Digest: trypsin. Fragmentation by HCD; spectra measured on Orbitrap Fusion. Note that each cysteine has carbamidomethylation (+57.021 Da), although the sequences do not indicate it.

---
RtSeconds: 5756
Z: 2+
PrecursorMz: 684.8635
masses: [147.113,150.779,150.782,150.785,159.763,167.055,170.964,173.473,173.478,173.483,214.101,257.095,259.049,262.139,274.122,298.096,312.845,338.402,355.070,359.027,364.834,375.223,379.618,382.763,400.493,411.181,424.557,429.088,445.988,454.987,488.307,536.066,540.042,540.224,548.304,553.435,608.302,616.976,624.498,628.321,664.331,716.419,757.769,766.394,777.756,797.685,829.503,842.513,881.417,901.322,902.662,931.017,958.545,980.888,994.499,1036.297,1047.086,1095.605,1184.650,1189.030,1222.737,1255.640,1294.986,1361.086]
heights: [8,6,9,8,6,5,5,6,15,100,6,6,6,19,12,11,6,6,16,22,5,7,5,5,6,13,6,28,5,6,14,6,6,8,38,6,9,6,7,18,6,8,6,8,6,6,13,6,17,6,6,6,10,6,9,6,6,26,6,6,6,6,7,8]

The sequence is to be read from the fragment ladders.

A precursor at m/z 684.8635 with charge 2+ means a neutral mass of 1367.712 Da.

In the y series, reading runs from the C-terminus and begins at water plus a proton (19.018):
y1 147.113: +128.095 = K
y2 262.139: +115.026 = D
y3 375.223: +113.084 = L/I
y4 488.307: +113.084 = L/I
y6 716.419: +228.112 = possibly D + L/I, or E + V, or M + P
y7 829.503: +113.084 = L/I
y8 958.545: +129.042 = E
y9 1095.605: +137.060 = H
y10 1255.640: +160.035 = C(+57.02)
The last y ion falls 113.08 short of MH+, which corresponds to L/I

b ladder, read from the N-terminal end, beginning with a proton (1.007):
b2 274.122: +273.115 = possibly C(+57.02) + L/I, or S + W
b3 411.181: +137.059 = H
b4 540.224: +129.043 = E
b6 766.394: +226.170 = tentatively L/I + L/I
b7 881.417: +115.023 = D
b8 994.499: +113.082 = L/I
What remains between the final b ion and the whole peptide (MH+, less water)? 356.21 = a gap of unknown composition

Between the cleavages of b 766.394 and y 716.419, by the precursor mass: 113.09 = L/I

The peptide comes out as ICHEILDLLDK, calculated mass 1367.712 Da. Telling L from I takes more than these masses.

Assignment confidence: very strong, 99%
Matched peaks: y1 147.113 | y2 262.139 | b2 274.122 | y3 375.223 | b3 411.181 | y4 488.307 | b4 540.224 | y9++ 548.304 | y10++ 628.321 | y6 716.419 | b6 766.394 | y7 829.503 | b7 881.417 | y8 958.545 | b8 994.499 | y9 1095.605 | y10 1255.640